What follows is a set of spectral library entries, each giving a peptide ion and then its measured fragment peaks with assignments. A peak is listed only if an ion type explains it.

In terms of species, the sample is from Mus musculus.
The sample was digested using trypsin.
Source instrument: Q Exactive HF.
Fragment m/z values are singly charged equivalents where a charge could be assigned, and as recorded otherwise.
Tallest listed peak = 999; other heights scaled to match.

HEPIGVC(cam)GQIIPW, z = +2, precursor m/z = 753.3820
110.071 52 H immonium
133.043 69 C(cam) immonium
159.091 38 W immonium
205.096 133 y1+
249.099 34 b2-H2O+
267.109 60 b2+
302.149 999 y2+
346.115 45 int. C(cam)GQ
367.234 27 int. PIGV
477.244 46 b4+
534.262 24 b5+
633.331 82 b6+
793.359 31 b7+
978.432 120 b9+
1091.517 75 b10+
Conf.: confident